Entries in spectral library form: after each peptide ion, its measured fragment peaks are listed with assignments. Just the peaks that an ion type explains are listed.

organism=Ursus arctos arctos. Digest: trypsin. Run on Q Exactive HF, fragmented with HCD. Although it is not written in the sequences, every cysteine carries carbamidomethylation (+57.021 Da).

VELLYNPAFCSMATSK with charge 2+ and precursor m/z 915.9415
129.102 ... 5 [y1-H2O], 136.076 ... 16 [immonium Y], 147.113 ... 6 [y1], 169.097 ... 7 [PA internal]
199.180 ... 10 [LL-CO internal], 201.123 ... 20 [a2], 227.175 ... 11 [LL internal], 229.118 ... 100 [b2]
234.145 ... 7 [y2], 243.134 ... 9 [EL internal], 249.159 ... 7 [LY-CO internal], 277.154 ... 8 [LY internal]
278.114 ... 10 [YN internal], 335.192 ... 9 [y3], 342.202 ... 73 [b3], 356.218 ... 12 [ELL internal]
406.233 ... 9 [y4], 427.291 ... 8 [a4], 455.286 ... 10 [b4], 476.197 ... 5 [PAFC internal]
537.269 ... 7 [y5], 550.249 ... 9 [y10²⁺], 624.301 ... 14 [y6], 784.332 ... 21 [y7]
931.401 ... 22 [y8], 1002.438 ... 10 [y9], 1081.479 ... 8 [y10-H2O], 1099.491 ... 99 [y10]
1196.514 ... 5 [y11-NH3], 1213.534 ... 36 [y11], 1376.597 ... 26 [y12], 1489.683 ... 6 [y13]
Chance of being right: 99%

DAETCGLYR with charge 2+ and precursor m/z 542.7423
84.045 ... 11 [immonium E-H2O], 86.097 ... 100 [immonium L/I], 88.040 ... 5 [a1], 102.056 ... 17 [immonium E]
133.044 ... 5 [immonium C(cam)], 136.076 ... 8 [immonium Y], 159.077 ... 61 [a2], 175.120 ... 15 [y1]
187.072 ... 41 [b2], 201.089 ... 3 [AE internal], 316.115 ... 8 [b3], 321.157 ... 5 [y2-NH3]
331.145 ... 3 [CGL internal], 334.664 ... 4 [y5²⁺], 338.183 ... 17 [y2], 451.270 ... 6 [y3]
508.290 ... 33 [y4], 651.296 ... 3 [y5-NH3], 668.321 ... 36 [y5], 769.370 ... 48 [y6]
880.401 ... 10 [y7-H2O], 898.413 ... 19 [y7]
Chance of being right: 99%

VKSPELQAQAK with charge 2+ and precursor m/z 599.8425
84.081 ... 11 [immonium K-NH3], 129.102 ... 100 [y1-H2O], 147.112 ... 4 [y1], 185.092 ... 3 [SP internal]
218.150 ... 3 [y2], 227.102 ... 5 [PE internal], 228.170 ... 27 [b2], 297.193 ... 5 [b3-H2O]
314.135 ... 3 [SPE internal], 315.202 ... 15 [b3], 340.187 ... 3 [PEL internal], 346.210 ... 3 [y3]
417.245 ... 9 [y4], 442.745 ... 10 [y8²⁺], 468.247 ... 3 [PELQ internal], 486.261 ... 4 [y9²⁺]
528.278 ... 3 [y5-NH3], 539.282 ... 4 [PELQA internal], 545.306 ... 7 [y5], 550.309 ... 7 [y10²⁺]
658.390 ... 11 [y6], 667.342 ... 3 [PELQAQ internal], 787.429 ... 6 [y7], 884.483 ... 41 [y8]
953.513 ... 6 [y9-H2O], 971.515 ... 44 [y9]
Chance of being right: 99%

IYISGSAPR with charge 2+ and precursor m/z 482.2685
70.066 ... 4 [immonium P], 86.097 ... 100 [immonium L/I], 136.076 ... 67 [immonium Y], 158.093 ... 1 [y1-NH3]
173.129 ... 3 [IS-CO internal], 175.120 ... 3 [y1], 201.124 ... 5 [IS internal], 249.161 ... 100 [a2]
255.146 ... 23 [y2-NH3], 272.173 ... 5 [y2], 277.156 ... 47 [b2], 303.131 ... 2 [SGSA internal]
326.182 ... 2 [y3-NH3], 343.210 ... 2 [y3], 430.242 ... 5 [y4], 487.264 ... 25 [y5]
556.286 ... 4 [y6-H2O], 557.271 ... 2 [y6-NH3], 574.297 ... 95 [y6], 669.369 ... 3 [y7-H2O]
670.357 ... 2 [y7-NH3], 687.381 ... 93 [y7], 850.446 ... 18 [y8]
Chance of being right: 99%